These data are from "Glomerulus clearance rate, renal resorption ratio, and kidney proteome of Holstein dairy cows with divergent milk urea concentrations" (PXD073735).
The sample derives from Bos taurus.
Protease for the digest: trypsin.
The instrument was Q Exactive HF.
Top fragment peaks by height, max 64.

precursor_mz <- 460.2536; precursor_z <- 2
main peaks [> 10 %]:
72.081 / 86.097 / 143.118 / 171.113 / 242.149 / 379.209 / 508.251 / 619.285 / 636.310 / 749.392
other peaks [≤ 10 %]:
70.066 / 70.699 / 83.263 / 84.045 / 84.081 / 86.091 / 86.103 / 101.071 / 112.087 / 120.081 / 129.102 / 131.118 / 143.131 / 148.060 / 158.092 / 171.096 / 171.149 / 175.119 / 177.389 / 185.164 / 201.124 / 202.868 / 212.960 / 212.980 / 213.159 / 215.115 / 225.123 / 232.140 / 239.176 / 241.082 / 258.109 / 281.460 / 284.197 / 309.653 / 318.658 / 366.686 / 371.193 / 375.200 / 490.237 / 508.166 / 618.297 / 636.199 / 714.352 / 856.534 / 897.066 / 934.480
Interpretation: AVLQEFGR
ID confidence: firm
Formula: C41H66N12O12
Calculated mass: 918.4923 Da
Intensity explained: 88%
Cleavages seen: 6 of 7
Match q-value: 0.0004
Measured neutral mass: 918.493 Da
Annotation: 72.081 [imm(V)]; 84.045 [imm(E-H2O)]; 86.097 [imm(L/I)]; 101.071 [imm(Q)]; 112.087 [imm(R-NH3)]; 120.081 [imm(F)]; 143.118 [a2]; 158.092 [y1-NH3]; 171.113 [b2]; 175.119 [y1]; 185.164 [internal VL-CO]; 213.159 [internal VL]; 215.115 [y2-NH3]; 232.140 [y2]; 242.149 [internal LQ]; 258.109 [internal QE]; 284.197 [b3]; 309.653 [y5-H2O++]; 318.658 [y5++]; 366.686 [y6-NH3++]; 371.193 [internal LQE]; 375.200 [y6++]; 379.209 [y3]; 490.237 [y4-H2O]; 508.251 [y4]; 618.297 [y5-H2O]; 619.285 [y5-NH3]; 636.310 [y5]; 749.392 [y6]